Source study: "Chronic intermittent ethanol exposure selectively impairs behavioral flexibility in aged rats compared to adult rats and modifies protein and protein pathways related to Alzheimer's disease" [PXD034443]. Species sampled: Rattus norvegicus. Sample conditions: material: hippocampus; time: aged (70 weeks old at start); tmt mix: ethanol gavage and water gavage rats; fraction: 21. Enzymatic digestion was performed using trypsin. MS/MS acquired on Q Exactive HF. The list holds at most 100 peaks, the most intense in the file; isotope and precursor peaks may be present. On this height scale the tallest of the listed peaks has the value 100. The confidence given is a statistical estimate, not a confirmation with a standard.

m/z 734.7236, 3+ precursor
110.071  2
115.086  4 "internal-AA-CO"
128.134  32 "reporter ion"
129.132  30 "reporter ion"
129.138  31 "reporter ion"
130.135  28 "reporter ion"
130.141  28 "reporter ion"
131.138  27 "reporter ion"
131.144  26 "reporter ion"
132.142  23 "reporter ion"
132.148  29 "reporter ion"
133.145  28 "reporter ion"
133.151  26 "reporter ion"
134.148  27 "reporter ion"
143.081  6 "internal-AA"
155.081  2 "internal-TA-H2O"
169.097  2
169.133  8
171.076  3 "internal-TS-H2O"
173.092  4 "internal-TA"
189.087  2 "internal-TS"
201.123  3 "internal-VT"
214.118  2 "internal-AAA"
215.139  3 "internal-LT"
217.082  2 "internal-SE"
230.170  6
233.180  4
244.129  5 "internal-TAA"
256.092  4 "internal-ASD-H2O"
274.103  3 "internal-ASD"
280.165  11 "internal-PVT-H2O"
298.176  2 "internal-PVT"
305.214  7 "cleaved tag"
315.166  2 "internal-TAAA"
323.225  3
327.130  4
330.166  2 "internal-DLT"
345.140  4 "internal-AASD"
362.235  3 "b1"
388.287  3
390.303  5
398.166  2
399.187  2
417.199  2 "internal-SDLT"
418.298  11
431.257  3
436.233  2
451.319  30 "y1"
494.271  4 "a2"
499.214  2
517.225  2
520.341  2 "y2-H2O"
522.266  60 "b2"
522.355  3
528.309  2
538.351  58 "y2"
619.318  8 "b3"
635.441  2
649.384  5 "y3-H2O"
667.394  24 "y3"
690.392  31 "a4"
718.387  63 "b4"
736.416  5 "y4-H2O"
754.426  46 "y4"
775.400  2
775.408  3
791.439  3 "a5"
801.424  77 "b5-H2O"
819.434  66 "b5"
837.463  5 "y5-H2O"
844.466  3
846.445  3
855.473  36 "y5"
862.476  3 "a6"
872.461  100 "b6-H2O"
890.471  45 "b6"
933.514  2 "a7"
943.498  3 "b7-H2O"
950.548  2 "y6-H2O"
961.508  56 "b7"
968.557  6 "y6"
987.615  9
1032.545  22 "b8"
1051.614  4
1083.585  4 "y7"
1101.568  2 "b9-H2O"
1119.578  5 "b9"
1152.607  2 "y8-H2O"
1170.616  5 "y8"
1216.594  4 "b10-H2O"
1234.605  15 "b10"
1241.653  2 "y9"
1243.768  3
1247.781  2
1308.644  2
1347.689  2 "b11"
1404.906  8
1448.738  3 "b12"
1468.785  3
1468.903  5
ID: (tmtpro)-GC(cam)PVTAAASDLTSESK(tmtpro) (very strong)
Modified residues: a TMTpro tag on the N-terminus, carbamidomethylation on C2 and a TMTpro tag on K16
Elemental formula: C80[13C]14H158N20[15N]4O33S
Theoretical neutral mass: 2201.1495 Da
Error: -0.2 ppm
Share of listed intensity explained: 91%
Cleavages seen: 15 of 15
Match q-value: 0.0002
Taxon: Rattus norvegicus
Observed mass: 2201.149 Da
Residues whose order the peaks leave open: none